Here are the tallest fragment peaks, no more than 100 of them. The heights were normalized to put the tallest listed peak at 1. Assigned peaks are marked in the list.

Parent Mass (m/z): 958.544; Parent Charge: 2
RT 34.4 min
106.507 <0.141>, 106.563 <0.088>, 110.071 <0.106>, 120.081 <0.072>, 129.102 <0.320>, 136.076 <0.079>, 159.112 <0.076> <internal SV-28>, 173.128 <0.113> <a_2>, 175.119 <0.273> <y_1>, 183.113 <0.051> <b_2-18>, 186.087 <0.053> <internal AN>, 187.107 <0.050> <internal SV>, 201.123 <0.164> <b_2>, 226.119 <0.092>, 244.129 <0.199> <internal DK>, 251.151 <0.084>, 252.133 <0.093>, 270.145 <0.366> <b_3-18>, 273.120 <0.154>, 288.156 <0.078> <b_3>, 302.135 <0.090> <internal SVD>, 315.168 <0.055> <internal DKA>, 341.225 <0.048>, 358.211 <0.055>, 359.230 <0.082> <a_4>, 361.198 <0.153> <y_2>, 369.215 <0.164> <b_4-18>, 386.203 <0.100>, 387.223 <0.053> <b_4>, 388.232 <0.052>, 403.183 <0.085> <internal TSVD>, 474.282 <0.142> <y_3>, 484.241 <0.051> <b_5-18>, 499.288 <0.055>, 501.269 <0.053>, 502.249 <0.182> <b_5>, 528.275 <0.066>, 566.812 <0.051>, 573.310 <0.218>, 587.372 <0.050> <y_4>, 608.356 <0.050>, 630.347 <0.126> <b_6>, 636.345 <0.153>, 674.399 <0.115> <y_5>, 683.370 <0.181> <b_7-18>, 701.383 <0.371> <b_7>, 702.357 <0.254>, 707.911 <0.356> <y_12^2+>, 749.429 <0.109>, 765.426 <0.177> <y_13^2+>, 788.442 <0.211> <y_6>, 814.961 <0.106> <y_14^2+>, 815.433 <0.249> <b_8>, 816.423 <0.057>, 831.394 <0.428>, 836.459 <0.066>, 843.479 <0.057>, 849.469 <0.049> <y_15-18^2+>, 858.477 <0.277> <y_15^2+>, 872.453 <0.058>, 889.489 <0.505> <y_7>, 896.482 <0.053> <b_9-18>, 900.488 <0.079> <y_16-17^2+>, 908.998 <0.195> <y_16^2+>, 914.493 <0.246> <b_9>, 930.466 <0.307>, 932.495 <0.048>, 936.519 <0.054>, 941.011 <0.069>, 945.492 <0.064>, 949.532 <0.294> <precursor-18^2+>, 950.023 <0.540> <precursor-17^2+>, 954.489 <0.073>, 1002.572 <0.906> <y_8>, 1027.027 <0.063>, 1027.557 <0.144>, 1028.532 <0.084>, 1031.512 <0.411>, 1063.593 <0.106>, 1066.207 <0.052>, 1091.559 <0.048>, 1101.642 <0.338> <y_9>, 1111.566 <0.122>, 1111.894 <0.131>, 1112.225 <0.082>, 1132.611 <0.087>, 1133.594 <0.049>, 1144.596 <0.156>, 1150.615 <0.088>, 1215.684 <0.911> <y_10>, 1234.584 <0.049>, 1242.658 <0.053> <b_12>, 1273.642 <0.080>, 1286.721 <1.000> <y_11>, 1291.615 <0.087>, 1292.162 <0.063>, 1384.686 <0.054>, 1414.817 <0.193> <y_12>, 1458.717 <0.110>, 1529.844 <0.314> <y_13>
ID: VTSVDKANVLTNSLLWR
Match confidence: highly likely
PTMs: none | Formula: C85H142N24O26 | Theoretical neutral mass: 1915.0527 Da | Bond coverage: 16 of 16 | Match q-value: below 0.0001 | Protein: 3-isopropylmalate dehydrogenase (leuB, B2UQ84) | Residues: 191-207 | Organism: Akkermansia muciniphila | Stretches of unproven order: none
Looks chimeric with: TGNLLHLSGGISVNGDDKYFGKVGQELTVEEGQAAAR/4 at m/z 958.49, with 273.120: b_3, 386.203: b_4, 388.232: y_4, 499.288: b_5, 573.310: y_6, 636.345: b_6, 702.357: y_7, 749.429: b_7, 831.394: y_8, 836.459: b_8, 930.466: y_9, 1031.512: y_10, 1063.593: b_11, 1144.596: y_11, 1150.615: b_12, 1273.642: y_12, 1458.717: y_14

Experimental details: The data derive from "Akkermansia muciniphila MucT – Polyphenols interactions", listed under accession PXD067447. Species of origin: Akkermansia muciniphila ATCC BAA-835. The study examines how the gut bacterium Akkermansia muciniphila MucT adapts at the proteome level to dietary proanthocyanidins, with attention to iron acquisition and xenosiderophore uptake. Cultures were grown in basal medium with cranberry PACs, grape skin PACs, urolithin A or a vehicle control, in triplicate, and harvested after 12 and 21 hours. Sample conditions: strain: MucT (ATCC BAA-835); material: cells; medium: basal medium; treatment: vehicle control; time: 21 h. Proteins were proteolysed with trypsin. Mass spectrometer: Orbitrap Exploris 480. Fragmentation method: HCD.